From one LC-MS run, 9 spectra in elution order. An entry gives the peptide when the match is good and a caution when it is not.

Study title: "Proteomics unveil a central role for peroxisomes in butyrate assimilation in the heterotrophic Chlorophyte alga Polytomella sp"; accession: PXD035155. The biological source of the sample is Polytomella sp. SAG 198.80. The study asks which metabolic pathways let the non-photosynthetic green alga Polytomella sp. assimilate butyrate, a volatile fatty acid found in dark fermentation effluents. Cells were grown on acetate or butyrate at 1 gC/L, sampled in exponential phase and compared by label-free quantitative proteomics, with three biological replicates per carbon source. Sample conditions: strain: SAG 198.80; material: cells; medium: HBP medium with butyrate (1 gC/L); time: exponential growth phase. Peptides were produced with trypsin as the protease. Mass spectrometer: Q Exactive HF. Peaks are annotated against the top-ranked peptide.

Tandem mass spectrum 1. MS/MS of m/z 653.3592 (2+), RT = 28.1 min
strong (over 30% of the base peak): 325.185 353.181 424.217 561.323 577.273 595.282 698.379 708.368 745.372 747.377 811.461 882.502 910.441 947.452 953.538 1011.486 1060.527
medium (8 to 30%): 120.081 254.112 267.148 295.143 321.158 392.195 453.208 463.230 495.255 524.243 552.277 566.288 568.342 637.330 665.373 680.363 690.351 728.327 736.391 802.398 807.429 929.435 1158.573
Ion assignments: 254.11: b3, 325.19: a4, 353.18: b4, 424.22: b5, 453.21: IHSD internal, 495.26: b6, 561.32: y5, 680.36: y6-H2O, 698.38: y6, 811.46: y7, 882.50: y8, 929.44: b10-H2O, 947.45: b10, 953.54: y9, 1060.53: b11
Candidates, best first:
  VN(-17.03)GVAAIHSDIVK | leaning

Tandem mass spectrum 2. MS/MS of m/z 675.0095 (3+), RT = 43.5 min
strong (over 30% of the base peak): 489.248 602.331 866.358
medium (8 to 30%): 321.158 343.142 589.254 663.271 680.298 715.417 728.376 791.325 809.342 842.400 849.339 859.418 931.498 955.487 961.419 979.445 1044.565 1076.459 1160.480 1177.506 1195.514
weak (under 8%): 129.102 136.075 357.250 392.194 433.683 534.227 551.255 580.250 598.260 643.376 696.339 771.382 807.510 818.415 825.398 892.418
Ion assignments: 129.10: y1-H2O, 321.16: y2, 343.14: PAC(+71.04) internal, 392.19: y3, 433.68: b8^2+, 489.25: y4, 534.23: b5-NH3, 551.26: b5, 589.25: b11-H2O^2+, 598.26: b11^2+, 602.33: y5, 663.27: b6-NH3, 680.30: b6, 715.42: y6, 728.38: y13-NH3^2+, 791.33: b7-H2O, 809.34: b7, 849.34: b8-NH3, 866.36: b8, 979.45: b9, 1044.57: y9, 1076.46: b10-H2O, 1177.51: b11-H2O, 1195.51: b11
Candidates, best first:
  QDHGLEEGLDTLLIPAC(+71.04)K | leaning

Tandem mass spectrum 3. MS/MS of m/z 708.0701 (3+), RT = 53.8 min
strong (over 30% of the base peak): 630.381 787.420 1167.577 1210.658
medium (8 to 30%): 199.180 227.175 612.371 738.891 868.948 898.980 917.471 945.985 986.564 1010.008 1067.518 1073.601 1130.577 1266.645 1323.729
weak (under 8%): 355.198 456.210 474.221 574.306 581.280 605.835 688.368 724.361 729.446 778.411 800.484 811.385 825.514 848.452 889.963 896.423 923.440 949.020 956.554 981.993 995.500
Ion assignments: 199.18: a2, 227.18: b2, 605.84: y11^2+, 612.37: y6-H2O, 630.38: y6, 688.37: b13-H2O^2+, 729.45: y7, 800.48: y8, 848.45: y16^2+, 889.96: y17-H2O^2+, 898.98: y17^2+, 986.56: y9, 1073.60: y10, 1210.66: y11, 1323.73: y12
Candidates, best first:
  LLVTASDVIHSWAVP(+15.99)SLGIK | leaning

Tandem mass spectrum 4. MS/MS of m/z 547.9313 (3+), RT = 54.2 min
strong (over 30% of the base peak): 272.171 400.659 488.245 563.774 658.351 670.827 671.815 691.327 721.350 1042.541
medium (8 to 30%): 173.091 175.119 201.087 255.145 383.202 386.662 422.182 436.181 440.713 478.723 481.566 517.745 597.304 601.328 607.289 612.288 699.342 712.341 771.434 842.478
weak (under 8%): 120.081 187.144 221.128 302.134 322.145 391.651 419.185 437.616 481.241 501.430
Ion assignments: 120.08: Imm-F, 173.09: a2, 175.12: y1, 201.09: b2, 255.15: y2-NH3, 272.17: y2, 302.13: b3, 383.20: y3-H2O, 488.25: y4, 601.33: y5, 658.35: y6, 670.83: y12^2+, 712.34: y13-H2O^2+, 721.35: y13^2+, 771.43: y7, 842.48: y8
Candidates, best first:
  AETFLAEALGLSEPR with a calcium ion in place of two protons (+37.947 Da); the site is not settled | fairly confident
Protein: Malate dehydrogenase (PPAR00522_LOCUS4260, A0A6U0UL10)

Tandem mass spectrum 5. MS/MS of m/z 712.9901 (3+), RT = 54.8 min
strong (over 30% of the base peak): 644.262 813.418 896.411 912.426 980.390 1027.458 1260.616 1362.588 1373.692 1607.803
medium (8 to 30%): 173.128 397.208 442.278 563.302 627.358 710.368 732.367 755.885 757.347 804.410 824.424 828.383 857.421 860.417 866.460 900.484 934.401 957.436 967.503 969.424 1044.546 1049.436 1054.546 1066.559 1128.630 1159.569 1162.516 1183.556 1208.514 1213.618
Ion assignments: 397.21: y3, 644.26: b6-H2O, 757.35: b7-H2O, 828.38: b8-H2O, 912.43: y8, 957.44: b9-H2O, 969.42: y17^2+, 1049.44: y9, 1162.52: y10, 1208.51: b11-NH3, 1362.59: y12
Candidates, best first:
  QAFDEAIAELDSLGEESYK + a sodium ion in place of a proton (+21.982 Da) (site open) | tentative

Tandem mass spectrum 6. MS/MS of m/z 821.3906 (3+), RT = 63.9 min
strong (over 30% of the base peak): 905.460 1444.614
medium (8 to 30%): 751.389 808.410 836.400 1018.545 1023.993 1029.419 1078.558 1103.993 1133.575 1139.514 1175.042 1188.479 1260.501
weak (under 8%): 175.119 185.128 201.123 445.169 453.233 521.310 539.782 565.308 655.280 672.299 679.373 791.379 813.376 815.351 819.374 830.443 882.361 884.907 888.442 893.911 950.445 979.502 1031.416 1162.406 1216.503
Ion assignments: 175.12: y1, 185.13: b2, 453.23: y8^2+, 565.31: y5, 751.39: y6, 791.38: y7-NH3, 808.41: y7, 884.91: y16-H2O^2+, 888.44: y8-NH3, 893.91: y16^2+, 905.46: y8, 950.45: y17^2+, 1018.55: y9, 1023.99: y18^2+, 1031.42: b9, 1103.99: y19^2+, 1133.58: y10, 1139.51: y20^2+, 1175.04: y21^2+, 1216.50: b11, 1444.61: b13
Candidates, best first:
  LAAC(+57.02)FLDSMANLDLPGWGYGIR and a sodium ion in place of a proton (+21.982 Da), position not fixed by the fragments | fairly confident
Protein: Alpha-1,4 glucan phosphorylase (PPAR00522_LOCUS10682, A0A7S0V133)

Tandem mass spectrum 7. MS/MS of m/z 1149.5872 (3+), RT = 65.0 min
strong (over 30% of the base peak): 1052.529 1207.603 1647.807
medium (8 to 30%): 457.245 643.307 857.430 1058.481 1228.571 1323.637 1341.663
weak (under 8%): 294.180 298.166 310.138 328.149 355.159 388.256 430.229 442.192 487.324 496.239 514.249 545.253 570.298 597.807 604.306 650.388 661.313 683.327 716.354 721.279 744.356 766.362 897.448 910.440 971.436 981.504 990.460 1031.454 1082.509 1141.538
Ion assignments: 294.18: PPV internal, 310.14: PET-H2O internal, 328.15: PET internal, 355.16: PQE internal, 388.26: y4, 442.19: SPQE internal, 457.25: PPVY internal, 487.32: y5, 604.31: y11^2+, 650.39: y6, 897.45: y16-NH3^2+, 981.50: y9, 1052.53: y19^2+, 1058.48: b10, 1207.60: y11, 1341.66: b13, 1647.81: y15
Candidates, best first:
  ISPQESGPDFIVAPPVYPETLPEAMEYVAGLK as its M+2 isotope | fairly confident
Chemical formula: C159H242N34O49S; Explained intensity: 73%; Backbone bonds with an ion: 8 of 31; Protein: HotDog ACOT-type domain-containing protein (PPAR00522_LOCUS14654, A0A7S0V8N1)

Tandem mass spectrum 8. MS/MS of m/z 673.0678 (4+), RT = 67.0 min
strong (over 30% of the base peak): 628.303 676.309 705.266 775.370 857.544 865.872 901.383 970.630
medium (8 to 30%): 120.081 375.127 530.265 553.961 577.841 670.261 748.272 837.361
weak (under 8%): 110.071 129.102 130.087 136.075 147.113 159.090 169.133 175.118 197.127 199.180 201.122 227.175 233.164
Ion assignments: 120.08: Imm-F, 129.10: y1-H2O, 130.09: y1-NH3, 147.11: y1, 169.13: a2, 197.13: b2, 201.12: SL internal, 628.30: b7, 775.37: b8, 837.36: y14^2+, 865.87: y15^2+, 901.38: y16^2+
Candidates, best first:
  VPVM(+15.99)GGAFIAGFFASAC(+57.02)SLPFDFVK and a calcium ion in place of two protons (+37.947 Da), position not fixed by the fragments | tentative

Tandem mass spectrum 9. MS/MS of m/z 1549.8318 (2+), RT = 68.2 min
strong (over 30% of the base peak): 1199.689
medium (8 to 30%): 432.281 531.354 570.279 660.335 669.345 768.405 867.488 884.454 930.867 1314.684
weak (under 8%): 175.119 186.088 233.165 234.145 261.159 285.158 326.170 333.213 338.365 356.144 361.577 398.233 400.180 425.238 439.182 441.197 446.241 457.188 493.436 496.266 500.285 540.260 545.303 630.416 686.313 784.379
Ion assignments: 186.09: AN internal, 233.17: a2, 234.15: y2, 261.16: b2, 285.16: ANV internal, 326.17: DPI internal, 333.21: y3, 356.14: PEE internal, 400.18: ANVD internal, 425.24: VDPI internal, 432.28: y4, 441.20: DPID internal, 446.24: b4, 531.35: y5, 545.30: b5, 570.28: PEETL internal, 630.42: y6, 660.34: b6, 669.35: PEETLV internal, 1199.69: y11
Candidates, best first:
  FLANVDPIDVATSLVDLDPEETLVVVVSK as its M+1 isotope | fairly confident
Chemical formula: C140H229N31O47; Explained intensity: 65%; Backbone bonds with an ion: 10 of 28